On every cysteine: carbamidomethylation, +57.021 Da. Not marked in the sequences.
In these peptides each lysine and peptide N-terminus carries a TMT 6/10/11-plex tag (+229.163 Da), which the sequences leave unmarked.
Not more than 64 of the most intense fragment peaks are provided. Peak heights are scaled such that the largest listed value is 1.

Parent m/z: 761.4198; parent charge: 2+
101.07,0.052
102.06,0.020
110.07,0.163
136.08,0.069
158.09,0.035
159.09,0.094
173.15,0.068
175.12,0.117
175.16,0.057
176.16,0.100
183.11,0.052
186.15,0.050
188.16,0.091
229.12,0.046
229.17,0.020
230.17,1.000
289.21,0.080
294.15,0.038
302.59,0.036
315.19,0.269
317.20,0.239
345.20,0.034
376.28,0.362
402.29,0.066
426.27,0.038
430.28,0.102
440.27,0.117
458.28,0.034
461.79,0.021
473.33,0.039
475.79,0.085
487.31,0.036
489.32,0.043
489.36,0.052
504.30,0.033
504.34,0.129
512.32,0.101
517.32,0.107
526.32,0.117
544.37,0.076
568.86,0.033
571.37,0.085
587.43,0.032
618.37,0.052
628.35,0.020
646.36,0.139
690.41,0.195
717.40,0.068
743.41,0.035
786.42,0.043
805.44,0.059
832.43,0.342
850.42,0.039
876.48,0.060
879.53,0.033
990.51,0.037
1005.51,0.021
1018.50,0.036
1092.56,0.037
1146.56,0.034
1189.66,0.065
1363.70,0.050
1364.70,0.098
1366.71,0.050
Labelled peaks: 376.28 y1 +K, 504.34 y2 +Q, 690.41 y3 +W, 805.44 y4 +D, 876.48 y5 +A, 1005.51 y6 +E, 1092.56 y7 +S, 317.20 b1 +S, 430.28 b2 +L, 517.32 b3 +S, 646.36 b4 +E, 717.40 b5 +A, 832.43 b6 +D, 1018.50 b7 +W, 1146.56 b8 +Q, 487.31 y2-NH3, 628.35 b4-H2O, 289.21 a1, 402.29 a2, 489.32 a3, 618.37 a4, 990.51 a7, 101.07 immonium Q, 102.06 immonium E, 159.09 immonium W, 230.17 whole tag
Interpretation: SLSEADWQK
Chance of being right: 0.99
Elemental formula: C62[13C]8H110N14[15N]2O21; Calculated monoisotopic mass: 1520.8241 Da; Backbone bonds with an ion: 8 of 8; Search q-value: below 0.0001; Measured neutral mass: 1520.825 Da; Stretches of unproven order: none

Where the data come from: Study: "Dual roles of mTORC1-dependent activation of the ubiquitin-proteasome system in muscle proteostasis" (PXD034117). This one is from Mus musculus. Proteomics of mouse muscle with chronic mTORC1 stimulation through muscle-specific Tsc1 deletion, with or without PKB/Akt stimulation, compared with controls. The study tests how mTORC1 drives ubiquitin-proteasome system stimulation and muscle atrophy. Experimental condition: material: skeletal muscle. Proteins were proteolysed with trypsin. Instrument used: Q Exactive HF.